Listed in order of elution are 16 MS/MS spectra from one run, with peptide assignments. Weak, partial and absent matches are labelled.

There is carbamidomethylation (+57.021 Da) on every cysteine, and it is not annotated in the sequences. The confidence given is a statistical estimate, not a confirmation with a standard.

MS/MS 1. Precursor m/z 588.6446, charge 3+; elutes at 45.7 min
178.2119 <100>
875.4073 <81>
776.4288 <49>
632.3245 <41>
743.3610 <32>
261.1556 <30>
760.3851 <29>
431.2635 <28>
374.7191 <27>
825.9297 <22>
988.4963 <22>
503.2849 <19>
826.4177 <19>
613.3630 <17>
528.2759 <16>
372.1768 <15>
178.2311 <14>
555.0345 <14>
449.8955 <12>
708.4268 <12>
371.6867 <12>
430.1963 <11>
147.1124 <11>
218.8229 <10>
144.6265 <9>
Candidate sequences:
* IKEK[GG]YIDQEELNK: highly likely
* IK[GG]EKYIDQEELNK: less likely
The site of the modification is ambiguous.
Order not fixed by the main ion series: K2-K4, E10-L11
Peak assignments (best match): [(147.1124, "y1"), (261.1556, "y2"), (371.6867, "y6-18(2+)"), (372.1768, "y6-17(2+)"), (503.2849, "y4"), (613.3630, "b4"), (632.3245, "y5"), (743.3610, "y6-17"), (760.3851, "y6"), (776.4288, "b5"), (825.9297, "y12(2+)"), (875.4073, "y7"), (988.4963, "y8")]

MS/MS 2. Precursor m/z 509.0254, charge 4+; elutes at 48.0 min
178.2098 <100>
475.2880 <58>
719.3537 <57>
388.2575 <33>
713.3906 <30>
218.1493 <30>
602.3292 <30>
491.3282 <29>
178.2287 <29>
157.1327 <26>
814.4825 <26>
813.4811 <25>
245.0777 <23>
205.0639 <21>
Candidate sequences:
* IASHSHVK[GG]GLGLDESGLAK: about even
Peak assignments: [(157.1327, "a2"), (218.1493, "y2"), (388.2575, "y4"), (475.2880, "y5"), (719.3537, "y7")]

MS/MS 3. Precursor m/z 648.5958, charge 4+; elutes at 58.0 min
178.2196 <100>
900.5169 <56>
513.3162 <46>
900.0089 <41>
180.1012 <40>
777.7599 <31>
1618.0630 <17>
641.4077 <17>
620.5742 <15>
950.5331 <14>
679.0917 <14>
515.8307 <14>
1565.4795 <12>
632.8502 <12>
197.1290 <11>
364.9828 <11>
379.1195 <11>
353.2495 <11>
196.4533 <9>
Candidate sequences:
* IM[Oxidation]GPNYTPGK[GG]KEDLYLKPIQR: about even
* IM[Oxidation]GPNYTPGKK[GG]EDLYLKPIQR: about even
The site of the modification is ambiguous.
Protein's organism: Homo sapiens
Peak assignments (best match): [(197.1290, "b2-64"), (513.3162, "y4"), (515.8307, "y8(2+)"), (641.4077, "y5"), (777.7599, "y19(3+)"), (900.0089, "y14(2+)"), (900.5169, "y7-17"), (950.5331, "y15(2+)")]

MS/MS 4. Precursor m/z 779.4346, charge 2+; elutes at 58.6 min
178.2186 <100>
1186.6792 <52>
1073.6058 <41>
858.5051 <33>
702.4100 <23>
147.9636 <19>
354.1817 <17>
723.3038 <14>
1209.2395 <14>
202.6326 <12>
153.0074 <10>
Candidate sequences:
* EK[GG]LSQGVTLVVDR: highly likely
Protein's organism: Homo sapiens; Order not fixed by the main ion series: E1-K2, S4-Q5, G6-V7, T8-R13
Peak assignments: [(354.1817, "b2-18"), (702.4100, "y6"), (858.5051, "y8"), (1073.6058, "y10"), (1186.6792, "y11")]

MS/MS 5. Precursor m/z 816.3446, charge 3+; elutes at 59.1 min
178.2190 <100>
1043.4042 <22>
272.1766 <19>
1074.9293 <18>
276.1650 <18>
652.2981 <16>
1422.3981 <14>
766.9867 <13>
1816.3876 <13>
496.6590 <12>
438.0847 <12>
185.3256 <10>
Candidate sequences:
* LWDEASTCAQK[GG]CCAFNDTR: about even
Peak assignments: [(272.1766, "a2"), (276.1650, "y2"), (652.2981, "y5"), (1043.4042, "y8")]

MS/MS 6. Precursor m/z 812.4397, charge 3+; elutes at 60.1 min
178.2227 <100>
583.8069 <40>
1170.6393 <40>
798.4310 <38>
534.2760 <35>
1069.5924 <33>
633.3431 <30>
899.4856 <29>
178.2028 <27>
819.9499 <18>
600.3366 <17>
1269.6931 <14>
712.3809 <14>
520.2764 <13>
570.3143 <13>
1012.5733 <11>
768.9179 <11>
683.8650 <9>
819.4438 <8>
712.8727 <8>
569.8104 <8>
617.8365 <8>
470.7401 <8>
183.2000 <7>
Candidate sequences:
* HRPDGK[GG]YVVVTGITPTPLGEGK: highly likely
Protein's organism: Homo sapiens; Order not fixed by the main ion series: H1-V8, P15-T16, P17-K22
Peak assignments: [(534.2760, "b8(2+)"), (583.8069, "b9(2+)"), (600.3366, "y6"), (633.3431, "b10(2+)"), (683.8650, "b11(2+)"), (712.3809, "b12(2+)"), (768.9179, "b13(2+)"), (798.4310, "y8"), (819.4438, "b14(2+)"), (899.4856, "y9"), (1012.5733, "y10"), (1069.5924, "y11"), (1170.6393, "y12"), (1269.6931, "y13")]

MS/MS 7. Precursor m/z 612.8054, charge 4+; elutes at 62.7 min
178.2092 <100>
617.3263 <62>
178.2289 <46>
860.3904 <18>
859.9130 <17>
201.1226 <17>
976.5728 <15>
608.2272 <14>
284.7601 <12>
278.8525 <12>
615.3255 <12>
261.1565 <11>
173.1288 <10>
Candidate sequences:
* ISGK[GG]M[Oxidation]ALNHPYFNDLDNQIK: about even
Peak assignments: [(173.1288, "a2"), (201.1226, "b2"), (617.3263, "y5"), (859.9130, "b14(2+)")]

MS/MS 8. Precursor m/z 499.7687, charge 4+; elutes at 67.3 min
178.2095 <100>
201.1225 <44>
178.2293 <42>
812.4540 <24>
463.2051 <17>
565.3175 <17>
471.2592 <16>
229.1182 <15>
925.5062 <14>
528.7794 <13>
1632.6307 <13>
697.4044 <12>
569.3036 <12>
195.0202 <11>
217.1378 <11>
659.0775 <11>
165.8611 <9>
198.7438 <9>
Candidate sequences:
* DLK[GG]LENLMLDKDGHIK: more likely than not
* DIK[GG]LENLMLDKDGHIK: less likely
Leucine and isoleucine cannot be told apart here.
Peak assignments (best match): [(201.1225, "a2"), (229.1182, "b2"), (471.2592, "b3"), (528.7794, "y9(2+)"), (569.3036, "y5"), (697.4044, "y6"), (925.5062, "y8")]

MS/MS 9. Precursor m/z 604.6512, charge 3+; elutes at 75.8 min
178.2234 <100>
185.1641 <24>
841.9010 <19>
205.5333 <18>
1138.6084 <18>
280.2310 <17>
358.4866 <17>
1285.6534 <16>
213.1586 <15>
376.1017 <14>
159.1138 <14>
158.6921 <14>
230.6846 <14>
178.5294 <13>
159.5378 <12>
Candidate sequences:
* VIGAGEFGEVYK[GG]GMLK: about even
* VIGAGEFGEVYKGMLK[GG]: less likely
The site of the modification is ambiguous.
Peak assignments (best match): [(185.1641, "a2"), (213.1586, "b2"), (1138.6084, "y9"), (1285.6534, "y10")]

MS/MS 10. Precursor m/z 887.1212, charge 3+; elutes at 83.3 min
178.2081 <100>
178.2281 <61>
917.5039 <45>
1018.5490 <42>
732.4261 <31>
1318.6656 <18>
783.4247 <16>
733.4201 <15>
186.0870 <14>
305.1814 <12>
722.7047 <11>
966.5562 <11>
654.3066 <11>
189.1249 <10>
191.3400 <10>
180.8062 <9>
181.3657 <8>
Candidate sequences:
* GQIK[GG]EIGWTDVGGWTGQGGSILGTK: highly likely
Protein's organism: Homo sapiens; Order not fixed by the main ion series: G1-Q2, I3-I6, G7-V11, G12-W14, G16-Q17, G18-L22, G23-K25
Peak assignments: [(186.0870, "b2"), (305.1814, "y3"), (732.4261, "y8"), (783.4247, "b6"), (917.5039, "y10"), (1018.5490, "y11"), (1318.6656, "y14")]

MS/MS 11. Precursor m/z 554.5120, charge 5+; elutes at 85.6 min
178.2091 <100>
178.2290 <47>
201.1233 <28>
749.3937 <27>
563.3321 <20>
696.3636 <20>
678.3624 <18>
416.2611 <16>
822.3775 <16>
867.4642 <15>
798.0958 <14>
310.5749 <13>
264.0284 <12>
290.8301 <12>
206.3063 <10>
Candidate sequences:
* DLKPQNLLIDDK[GG]GTIKLADFGLAR: about even
* DLKPQNLLIDDKGTIK[GG]LADFGLAR: less likely
The site of the modification is ambiguous.
Protein's organism: Homo sapiens
Peak assignments (best match): [(201.1233, "a2"), (416.2611, "y4"), (563.3321, "y5"), (678.3624, "y6"), (696.3636, "b6"), (749.3937, "y7"), (867.4642, "y15(2+)")]

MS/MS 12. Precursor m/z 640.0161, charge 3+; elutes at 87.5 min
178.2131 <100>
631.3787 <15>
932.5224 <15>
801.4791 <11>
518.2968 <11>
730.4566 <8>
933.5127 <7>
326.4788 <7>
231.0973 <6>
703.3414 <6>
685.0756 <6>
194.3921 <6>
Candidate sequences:
* TEGLSVLSQAMAVIK[GG]EK: highly likely
Protein's organism: Homo sapiens; Order not fixed by the main ion series: T1-E2, G3-A10, K15-K17
Peak assignments: [(231.0973, "b2"), (518.2968, "y3"), (631.3787, "y4"), (730.4566, "y5"), (801.4791, "y6"), (932.5224, "y7")]

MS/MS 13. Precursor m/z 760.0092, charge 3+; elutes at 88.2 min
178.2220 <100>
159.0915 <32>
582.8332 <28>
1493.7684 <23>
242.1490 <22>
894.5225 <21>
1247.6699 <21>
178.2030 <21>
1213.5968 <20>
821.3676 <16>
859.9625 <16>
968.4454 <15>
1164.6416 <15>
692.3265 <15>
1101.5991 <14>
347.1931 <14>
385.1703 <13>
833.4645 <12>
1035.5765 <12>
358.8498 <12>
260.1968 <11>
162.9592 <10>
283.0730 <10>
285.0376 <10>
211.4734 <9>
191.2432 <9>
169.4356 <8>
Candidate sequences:
* WGFTK[GG]FNADEFEDMVAEK: about even
Peak assignments: [(159.0915, "imm W"), (347.1931, "y3"), (692.3265, "y6"), (821.3676, "y7"), (968.4454, "y8")]

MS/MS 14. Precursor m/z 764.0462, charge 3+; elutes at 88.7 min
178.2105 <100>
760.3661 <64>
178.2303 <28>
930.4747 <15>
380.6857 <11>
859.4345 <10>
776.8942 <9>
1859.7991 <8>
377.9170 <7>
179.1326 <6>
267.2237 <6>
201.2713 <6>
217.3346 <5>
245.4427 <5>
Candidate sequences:
* GDTSMLK[GG]PTLMAAVPEIMDR: about even
Peak assignments: [(380.6857, "y6(2+)"), (760.3661, "y6"), (859.4345, "y7"), (930.4747, "y8")]

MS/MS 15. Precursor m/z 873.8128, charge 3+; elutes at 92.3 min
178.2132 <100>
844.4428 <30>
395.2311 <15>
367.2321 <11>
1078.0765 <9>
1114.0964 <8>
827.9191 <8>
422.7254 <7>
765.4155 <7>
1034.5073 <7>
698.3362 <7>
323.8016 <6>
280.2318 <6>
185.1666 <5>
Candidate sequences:
* [Gln->pyro-Glu]-QVALADAILINK[GG]TDLVPEEDVKK: about even
Peak assignments: [(367.2321, "a4"), (395.2311, "b4"), (422.7254, "y7(2+)"), (698.3362, "PEEDVK internal"), (765.4155, "b8"), (844.4428, "y7")]

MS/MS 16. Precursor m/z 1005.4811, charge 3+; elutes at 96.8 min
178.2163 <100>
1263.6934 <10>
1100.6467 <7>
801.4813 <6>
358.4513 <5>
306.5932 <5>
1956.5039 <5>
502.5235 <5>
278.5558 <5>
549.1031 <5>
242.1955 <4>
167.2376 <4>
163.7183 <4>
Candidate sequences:
* KYGETANECGEAFFFYGK[GG]SLLELAR: about even
Peak assignments: [(801.4813, "y7"), (1100.6467, "y9"), (1263.6934, "y10")]

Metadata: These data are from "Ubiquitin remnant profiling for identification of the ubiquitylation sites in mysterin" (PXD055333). Sampled organism(s): Homo sapiens. Sample conditions: strain: HEK293T; material: cells; genotype: mysterin ATPase mutant (K2426A/K2775A) overexpression; extract: K-ε-GG ubiquitin remnant peptide enrichment. Digestion enzyme: trypsin. The measurements used Orbitrap Fusion Lumos as the mass spectrometer and HCD for fragmentation.